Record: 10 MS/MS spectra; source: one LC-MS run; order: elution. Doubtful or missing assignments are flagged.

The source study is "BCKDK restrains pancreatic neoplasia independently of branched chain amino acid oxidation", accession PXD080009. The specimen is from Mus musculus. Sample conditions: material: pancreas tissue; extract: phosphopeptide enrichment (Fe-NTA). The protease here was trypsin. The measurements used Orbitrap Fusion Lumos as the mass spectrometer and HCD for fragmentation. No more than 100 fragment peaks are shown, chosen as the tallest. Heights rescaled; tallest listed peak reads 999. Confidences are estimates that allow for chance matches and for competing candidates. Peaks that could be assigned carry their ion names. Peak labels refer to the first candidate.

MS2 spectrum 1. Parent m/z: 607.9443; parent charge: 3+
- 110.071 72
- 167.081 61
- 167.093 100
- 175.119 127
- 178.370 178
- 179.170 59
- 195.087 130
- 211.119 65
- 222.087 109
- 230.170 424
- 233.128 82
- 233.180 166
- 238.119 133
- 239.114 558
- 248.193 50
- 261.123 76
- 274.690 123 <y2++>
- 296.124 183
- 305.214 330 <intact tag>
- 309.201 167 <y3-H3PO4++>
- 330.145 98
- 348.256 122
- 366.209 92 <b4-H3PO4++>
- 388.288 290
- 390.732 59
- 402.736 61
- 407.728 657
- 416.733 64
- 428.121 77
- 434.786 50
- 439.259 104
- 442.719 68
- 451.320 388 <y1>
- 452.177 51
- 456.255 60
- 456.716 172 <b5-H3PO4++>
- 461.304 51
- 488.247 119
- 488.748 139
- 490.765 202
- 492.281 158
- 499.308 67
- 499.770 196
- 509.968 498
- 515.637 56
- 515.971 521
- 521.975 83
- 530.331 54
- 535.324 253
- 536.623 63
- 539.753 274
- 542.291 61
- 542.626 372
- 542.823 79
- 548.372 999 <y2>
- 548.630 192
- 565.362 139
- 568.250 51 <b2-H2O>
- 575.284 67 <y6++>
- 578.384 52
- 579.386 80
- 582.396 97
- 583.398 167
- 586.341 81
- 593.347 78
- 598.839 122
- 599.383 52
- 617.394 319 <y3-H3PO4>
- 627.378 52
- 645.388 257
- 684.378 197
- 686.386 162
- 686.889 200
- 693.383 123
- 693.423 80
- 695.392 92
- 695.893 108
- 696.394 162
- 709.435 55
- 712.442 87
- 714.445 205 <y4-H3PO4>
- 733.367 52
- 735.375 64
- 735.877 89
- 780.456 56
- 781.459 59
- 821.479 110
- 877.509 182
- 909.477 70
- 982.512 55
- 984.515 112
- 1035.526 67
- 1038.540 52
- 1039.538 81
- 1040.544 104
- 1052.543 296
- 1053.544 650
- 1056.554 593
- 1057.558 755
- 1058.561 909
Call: (tmtpro)-S(ph)NSRT(ph)PS(ph)PK(tmtpro)
Confidence in the match: 0.70
Runners-up: (tmtpro)-SNS(ph)RT(ph)PS(ph)PK(tmtpro), probability 0.10
Neutral mass: 1820.811 Da

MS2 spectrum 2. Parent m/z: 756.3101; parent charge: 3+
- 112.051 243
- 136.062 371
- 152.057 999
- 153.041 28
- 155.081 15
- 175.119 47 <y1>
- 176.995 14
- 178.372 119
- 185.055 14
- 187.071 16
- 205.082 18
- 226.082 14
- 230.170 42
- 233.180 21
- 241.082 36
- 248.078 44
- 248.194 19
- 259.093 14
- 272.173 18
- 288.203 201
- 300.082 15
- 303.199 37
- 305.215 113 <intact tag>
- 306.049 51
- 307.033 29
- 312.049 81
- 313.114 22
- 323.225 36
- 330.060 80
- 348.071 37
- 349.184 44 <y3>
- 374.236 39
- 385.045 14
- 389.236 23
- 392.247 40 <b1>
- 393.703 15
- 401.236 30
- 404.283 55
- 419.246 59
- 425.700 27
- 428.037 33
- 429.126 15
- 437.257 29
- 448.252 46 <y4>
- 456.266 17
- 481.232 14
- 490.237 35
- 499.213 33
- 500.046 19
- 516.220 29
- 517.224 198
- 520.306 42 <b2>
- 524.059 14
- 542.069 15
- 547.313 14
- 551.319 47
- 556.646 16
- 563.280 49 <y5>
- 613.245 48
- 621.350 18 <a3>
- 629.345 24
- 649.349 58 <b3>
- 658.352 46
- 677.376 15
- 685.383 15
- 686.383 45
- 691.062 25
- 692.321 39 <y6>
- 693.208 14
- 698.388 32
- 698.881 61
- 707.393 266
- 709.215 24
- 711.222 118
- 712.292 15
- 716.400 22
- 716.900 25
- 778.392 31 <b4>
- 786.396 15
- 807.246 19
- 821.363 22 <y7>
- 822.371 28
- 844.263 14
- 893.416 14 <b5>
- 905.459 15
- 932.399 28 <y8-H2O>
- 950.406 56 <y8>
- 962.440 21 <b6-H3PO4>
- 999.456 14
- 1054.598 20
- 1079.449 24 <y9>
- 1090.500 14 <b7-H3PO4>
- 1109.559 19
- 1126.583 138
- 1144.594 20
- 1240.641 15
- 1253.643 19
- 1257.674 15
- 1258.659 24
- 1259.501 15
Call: (tmtpro)-SQEEDS(ph)QEEEEDVSSR
Confidence in the match: 0.90
Mods: a TMTpro tag on the N-terminus and phosphorylation on S6 | Calculated monoisotopic mass: 2265.9083 Da | Share of listed intensity explained: 13% | Neutral mass: 2265.908 Da

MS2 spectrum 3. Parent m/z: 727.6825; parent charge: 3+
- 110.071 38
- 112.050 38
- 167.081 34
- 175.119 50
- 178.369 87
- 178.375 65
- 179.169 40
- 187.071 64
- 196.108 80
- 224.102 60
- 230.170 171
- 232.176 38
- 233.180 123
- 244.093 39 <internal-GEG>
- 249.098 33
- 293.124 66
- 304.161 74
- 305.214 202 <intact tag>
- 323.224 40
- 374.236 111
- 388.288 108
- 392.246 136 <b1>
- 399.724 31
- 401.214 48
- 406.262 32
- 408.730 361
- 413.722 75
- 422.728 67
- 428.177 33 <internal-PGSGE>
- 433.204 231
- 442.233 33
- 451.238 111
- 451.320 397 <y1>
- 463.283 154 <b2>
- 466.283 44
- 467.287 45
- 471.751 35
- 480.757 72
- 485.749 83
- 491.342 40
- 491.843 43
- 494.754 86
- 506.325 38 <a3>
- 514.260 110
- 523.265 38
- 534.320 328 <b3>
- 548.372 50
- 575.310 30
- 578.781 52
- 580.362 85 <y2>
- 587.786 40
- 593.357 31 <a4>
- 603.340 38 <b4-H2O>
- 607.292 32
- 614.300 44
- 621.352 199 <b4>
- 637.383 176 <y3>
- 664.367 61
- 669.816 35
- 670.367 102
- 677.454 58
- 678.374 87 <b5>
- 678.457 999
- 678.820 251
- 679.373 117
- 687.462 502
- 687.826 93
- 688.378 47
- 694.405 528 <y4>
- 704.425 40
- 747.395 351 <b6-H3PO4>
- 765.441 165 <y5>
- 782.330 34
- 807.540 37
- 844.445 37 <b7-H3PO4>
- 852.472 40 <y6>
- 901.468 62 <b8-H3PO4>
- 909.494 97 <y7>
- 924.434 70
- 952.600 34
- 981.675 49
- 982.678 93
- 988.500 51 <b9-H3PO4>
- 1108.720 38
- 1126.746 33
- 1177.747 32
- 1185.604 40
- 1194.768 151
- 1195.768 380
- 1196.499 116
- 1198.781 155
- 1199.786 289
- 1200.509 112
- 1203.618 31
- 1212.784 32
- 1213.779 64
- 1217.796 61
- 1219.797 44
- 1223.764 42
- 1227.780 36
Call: (tmtpro)-SAASGS(ph)PGSGEGSAGGEK(tmtpro)
Confidence in the match: 0.99
Mods: a TMTpro tag on the N-terminus, phosphorylation on S6 and a TMTpro tag on K18 | Calculated monoisotopic mass: 2180.0244 Da | Share of listed intensity explained: 31% | Neutral mass: 2180.026 Da

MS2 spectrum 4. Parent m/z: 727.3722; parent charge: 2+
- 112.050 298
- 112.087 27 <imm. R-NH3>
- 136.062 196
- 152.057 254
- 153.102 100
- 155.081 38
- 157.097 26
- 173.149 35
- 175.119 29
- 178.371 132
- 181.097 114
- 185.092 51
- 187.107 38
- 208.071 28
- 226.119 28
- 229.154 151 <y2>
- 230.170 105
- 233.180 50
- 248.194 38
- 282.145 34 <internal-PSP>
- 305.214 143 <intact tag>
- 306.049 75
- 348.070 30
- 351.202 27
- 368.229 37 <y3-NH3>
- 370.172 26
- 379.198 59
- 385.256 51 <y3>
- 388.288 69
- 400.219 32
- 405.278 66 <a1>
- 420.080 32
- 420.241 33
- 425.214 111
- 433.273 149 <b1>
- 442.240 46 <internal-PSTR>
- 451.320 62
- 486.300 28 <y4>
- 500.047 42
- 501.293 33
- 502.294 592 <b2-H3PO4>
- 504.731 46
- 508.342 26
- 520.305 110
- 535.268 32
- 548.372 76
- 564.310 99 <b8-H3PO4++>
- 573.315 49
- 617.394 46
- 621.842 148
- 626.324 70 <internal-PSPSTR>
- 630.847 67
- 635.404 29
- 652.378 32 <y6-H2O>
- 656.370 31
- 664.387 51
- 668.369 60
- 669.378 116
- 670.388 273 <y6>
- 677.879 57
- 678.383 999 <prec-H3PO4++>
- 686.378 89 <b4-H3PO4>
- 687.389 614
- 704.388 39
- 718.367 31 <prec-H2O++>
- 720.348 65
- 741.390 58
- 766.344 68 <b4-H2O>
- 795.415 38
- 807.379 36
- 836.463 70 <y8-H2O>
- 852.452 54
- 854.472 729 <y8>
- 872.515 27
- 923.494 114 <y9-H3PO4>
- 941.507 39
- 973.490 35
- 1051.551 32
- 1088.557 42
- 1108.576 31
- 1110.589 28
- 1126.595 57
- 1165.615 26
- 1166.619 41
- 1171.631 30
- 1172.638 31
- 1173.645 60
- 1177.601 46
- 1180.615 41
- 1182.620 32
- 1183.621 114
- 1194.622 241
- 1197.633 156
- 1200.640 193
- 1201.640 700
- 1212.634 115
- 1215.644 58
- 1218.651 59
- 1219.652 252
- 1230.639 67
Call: (tmtpro)-QS(ph)PSPSTRPI
Confidence in the match: 0.98
Mods: a TMTpro tag on the N-terminus and phosphorylation on S2 | Calculated monoisotopic mass: 1452.7298 Da | Share of listed intensity explained: 37% | Neutral mass: 1452.730 Da

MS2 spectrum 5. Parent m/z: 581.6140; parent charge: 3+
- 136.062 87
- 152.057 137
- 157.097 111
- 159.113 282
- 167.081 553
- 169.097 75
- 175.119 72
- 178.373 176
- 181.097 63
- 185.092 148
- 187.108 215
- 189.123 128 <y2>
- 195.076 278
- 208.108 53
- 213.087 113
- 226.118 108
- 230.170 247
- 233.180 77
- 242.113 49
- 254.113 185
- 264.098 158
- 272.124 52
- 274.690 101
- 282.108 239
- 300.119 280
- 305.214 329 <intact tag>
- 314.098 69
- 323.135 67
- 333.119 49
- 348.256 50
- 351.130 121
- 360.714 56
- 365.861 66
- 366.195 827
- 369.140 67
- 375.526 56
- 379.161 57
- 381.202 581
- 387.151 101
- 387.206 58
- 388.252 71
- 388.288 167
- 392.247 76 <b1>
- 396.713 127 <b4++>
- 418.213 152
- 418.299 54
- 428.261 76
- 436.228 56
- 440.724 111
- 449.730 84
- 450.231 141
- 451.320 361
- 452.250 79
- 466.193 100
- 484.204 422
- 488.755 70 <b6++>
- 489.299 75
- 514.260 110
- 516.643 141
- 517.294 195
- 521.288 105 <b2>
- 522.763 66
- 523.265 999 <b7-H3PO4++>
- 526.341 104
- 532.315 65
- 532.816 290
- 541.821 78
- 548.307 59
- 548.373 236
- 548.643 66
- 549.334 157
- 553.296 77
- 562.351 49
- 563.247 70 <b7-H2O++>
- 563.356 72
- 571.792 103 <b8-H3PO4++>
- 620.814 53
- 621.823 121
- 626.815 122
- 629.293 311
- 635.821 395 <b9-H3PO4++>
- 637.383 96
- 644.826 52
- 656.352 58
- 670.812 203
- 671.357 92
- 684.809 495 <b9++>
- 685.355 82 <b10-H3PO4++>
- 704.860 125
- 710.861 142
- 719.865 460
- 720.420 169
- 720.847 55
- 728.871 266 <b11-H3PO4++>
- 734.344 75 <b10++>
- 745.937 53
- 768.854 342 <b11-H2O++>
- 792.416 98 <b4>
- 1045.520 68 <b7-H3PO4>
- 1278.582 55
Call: (tmtpro)-SEDRPSS(ph)PQVSVA
Confidence in the match: 0.95
Mods: a TMTpro tag on the N-terminus and phosphorylation on S7 | Calculated monoisotopic mass: 1741.8208 Da | Share of listed intensity explained: 24% | Neutral mass: 1741.820 Da

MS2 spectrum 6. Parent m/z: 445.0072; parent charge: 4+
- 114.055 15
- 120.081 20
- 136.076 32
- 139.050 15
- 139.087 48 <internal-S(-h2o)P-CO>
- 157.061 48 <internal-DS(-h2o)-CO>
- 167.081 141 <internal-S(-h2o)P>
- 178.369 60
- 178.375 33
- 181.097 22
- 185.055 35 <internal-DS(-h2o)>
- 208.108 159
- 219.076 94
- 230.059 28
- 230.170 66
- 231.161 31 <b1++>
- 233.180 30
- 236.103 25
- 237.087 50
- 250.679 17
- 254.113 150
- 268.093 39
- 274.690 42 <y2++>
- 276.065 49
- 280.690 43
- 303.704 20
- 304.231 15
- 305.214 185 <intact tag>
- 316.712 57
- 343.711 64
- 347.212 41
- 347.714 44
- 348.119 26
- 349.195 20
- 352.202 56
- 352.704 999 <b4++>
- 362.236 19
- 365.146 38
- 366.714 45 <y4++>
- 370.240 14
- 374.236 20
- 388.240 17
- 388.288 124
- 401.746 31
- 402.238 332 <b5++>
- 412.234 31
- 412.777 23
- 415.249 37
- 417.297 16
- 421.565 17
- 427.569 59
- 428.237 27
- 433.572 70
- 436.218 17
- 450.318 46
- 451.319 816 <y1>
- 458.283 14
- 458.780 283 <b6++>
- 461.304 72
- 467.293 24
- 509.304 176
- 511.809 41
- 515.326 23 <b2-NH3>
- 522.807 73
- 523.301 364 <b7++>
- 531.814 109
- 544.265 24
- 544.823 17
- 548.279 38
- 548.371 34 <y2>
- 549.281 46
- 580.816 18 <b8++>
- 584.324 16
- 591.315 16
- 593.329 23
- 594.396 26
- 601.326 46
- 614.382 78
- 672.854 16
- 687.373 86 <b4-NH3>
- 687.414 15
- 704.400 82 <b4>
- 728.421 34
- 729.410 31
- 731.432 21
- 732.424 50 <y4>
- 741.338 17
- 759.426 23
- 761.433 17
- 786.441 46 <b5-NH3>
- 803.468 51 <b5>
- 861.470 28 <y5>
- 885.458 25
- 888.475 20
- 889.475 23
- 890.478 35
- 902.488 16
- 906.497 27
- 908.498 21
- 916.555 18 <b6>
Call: (tmtpro)-RAGDVLEDS(-h2o)PK(tmtpro)
Confidence in the match: 0.85
Mods: a TMTpro tag on the N-terminus, dehydration on S9 and a TMTpro tag on K11 | Calculated monoisotopic mass: 1776.0027 Da | Share of listed intensity explained: 55% | Neutral mass: 1776.000 Da

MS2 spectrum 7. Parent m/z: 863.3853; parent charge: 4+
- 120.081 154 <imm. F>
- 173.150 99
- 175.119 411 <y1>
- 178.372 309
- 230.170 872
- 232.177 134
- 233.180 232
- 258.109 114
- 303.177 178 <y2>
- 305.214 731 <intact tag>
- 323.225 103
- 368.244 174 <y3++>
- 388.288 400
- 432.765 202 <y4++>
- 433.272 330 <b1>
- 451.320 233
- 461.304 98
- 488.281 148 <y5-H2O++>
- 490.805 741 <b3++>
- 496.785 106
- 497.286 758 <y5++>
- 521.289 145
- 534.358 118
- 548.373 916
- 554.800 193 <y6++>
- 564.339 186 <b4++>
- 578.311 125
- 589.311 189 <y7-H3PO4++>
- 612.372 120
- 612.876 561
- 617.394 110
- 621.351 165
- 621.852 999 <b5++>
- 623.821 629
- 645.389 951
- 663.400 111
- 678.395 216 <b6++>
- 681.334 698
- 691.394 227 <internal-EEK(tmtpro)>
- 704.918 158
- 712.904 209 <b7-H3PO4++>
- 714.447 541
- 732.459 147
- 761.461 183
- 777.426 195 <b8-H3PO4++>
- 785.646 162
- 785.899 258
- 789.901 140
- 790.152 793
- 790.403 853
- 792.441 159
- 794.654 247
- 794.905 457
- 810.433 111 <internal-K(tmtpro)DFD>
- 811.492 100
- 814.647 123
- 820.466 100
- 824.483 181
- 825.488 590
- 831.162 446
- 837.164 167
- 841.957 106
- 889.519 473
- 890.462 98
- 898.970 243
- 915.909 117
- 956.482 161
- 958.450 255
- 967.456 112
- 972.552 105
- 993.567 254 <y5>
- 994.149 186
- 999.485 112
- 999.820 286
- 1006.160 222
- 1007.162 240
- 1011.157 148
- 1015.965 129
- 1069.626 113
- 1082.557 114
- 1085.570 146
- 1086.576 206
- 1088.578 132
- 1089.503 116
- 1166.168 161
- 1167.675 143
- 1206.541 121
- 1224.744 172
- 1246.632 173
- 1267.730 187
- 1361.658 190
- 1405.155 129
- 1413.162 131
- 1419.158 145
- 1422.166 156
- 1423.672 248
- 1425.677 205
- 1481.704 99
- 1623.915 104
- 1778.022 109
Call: (tmtpro)-QK(tmtpro)DFDIS(ph)EQNDS(ph)S(ph)DEEK(tmtpro)QR
Confidence in the match: 0.98
Mods: a TMTpro tag on the N-terminus, a TMTpro tag on K2, phosphorylation on S7, phosphorylation on S12, phosphorylation on S13 and a TMTpro tag on K17 | Calculated monoisotopic mass: 3449.5248 Da | Share of listed intensity explained: 25% | Neutral mass: 3449.512 Da

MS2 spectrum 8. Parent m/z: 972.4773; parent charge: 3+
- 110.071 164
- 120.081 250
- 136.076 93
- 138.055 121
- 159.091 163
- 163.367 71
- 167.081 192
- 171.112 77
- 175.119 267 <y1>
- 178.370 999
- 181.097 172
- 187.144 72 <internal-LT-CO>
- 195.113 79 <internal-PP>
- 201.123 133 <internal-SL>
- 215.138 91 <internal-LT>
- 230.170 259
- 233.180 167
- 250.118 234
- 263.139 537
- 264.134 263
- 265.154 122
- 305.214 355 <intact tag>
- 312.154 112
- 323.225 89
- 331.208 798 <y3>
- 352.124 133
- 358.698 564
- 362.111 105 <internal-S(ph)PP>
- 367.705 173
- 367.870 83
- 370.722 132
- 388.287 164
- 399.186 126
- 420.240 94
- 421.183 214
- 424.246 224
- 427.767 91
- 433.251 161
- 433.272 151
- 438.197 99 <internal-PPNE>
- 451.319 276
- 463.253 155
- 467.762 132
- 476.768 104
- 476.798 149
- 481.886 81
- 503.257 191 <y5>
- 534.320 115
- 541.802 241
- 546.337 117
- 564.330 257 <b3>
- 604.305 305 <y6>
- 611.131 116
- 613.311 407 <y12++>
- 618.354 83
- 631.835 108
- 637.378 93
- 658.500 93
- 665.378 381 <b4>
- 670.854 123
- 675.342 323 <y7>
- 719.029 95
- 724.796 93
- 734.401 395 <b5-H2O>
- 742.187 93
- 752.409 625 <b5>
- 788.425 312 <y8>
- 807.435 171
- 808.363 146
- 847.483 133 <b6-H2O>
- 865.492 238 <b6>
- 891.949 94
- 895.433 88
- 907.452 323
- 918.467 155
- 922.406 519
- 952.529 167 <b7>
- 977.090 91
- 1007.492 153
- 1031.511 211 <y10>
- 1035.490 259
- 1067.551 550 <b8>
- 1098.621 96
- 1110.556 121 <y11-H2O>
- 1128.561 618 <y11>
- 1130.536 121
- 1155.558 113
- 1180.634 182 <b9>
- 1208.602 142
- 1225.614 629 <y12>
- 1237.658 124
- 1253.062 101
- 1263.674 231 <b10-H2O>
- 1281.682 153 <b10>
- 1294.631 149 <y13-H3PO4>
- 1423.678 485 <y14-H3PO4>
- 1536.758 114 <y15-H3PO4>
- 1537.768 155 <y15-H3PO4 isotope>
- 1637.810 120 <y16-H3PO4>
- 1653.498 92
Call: (tmtpro)-STATSLSDLTIES(ph)PPNELATGDGVR
Confidence in the match: 0.99
Mods: a TMTpro tag on the N-terminus and phosphorylation on S13 | Calculated monoisotopic mass: 2914.4133 Da | Share of listed intensity explained: 45% | Neutral mass: 2914.410 Da

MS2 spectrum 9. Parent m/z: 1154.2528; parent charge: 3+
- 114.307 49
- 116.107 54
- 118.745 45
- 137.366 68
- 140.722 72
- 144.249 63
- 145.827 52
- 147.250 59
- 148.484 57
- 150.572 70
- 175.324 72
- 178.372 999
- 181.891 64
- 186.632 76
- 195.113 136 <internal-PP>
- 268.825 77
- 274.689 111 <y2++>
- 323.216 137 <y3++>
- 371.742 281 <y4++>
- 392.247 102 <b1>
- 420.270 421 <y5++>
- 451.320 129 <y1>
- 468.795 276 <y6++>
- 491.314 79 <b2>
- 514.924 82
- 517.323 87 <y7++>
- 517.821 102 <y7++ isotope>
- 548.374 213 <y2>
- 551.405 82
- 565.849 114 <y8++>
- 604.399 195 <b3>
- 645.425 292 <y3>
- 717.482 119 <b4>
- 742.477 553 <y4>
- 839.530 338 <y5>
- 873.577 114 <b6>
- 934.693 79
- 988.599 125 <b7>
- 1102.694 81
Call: (tmtpro)-SVLLGVDLGSMDEEEEAAT(ph)PPPPPPPK(tmtpro)
Confidence in the match: 0.55
Runners-up: (tmtpro)-SVLLGVDLGS(ph)MDEEEEAATPPPPPPPK(tmtpro), probability 0.45
Neutral mass: 3459.737 Da

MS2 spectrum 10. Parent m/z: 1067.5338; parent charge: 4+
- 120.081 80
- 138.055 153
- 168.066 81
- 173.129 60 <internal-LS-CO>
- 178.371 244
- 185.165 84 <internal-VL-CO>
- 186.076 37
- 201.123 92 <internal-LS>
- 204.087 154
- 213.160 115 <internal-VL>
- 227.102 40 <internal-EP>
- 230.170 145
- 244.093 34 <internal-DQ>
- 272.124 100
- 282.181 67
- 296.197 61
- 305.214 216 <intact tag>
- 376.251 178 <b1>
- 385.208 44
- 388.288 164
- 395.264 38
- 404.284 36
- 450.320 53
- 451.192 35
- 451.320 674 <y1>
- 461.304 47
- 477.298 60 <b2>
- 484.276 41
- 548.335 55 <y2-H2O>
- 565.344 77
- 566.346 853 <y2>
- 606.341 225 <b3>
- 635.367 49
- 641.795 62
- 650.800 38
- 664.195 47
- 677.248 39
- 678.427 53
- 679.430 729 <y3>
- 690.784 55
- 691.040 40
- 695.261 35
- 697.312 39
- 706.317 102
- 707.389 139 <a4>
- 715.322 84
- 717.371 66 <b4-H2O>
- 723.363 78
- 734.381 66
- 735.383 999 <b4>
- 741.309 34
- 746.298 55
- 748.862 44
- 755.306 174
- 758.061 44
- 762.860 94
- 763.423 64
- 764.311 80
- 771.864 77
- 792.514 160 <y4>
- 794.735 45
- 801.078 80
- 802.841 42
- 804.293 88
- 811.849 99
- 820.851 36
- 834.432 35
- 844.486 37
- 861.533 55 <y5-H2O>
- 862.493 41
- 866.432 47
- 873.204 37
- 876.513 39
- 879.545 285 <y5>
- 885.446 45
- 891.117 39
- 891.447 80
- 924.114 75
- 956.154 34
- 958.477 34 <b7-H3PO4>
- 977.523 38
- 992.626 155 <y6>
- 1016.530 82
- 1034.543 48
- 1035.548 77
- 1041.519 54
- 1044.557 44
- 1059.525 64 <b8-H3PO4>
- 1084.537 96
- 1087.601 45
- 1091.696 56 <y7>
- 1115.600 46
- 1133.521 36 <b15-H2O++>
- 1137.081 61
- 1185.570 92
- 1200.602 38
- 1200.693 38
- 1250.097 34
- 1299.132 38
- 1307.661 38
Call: (tmtpro)-ATEEPS(ph)GTGS(ph)DELIK(tmtpro)S(ph)DQVNGVLVLSLLDK(tmtpro)
Confidence in the match: 0.65
Runners-up: (tmtpro)-ATEEPSGT(ph)GS(ph)DELIK(tmtpro)S(ph)DQVNGVLVLSLLDK(tmtpro), probability 0.15
Neutral mass: 4266.106 Da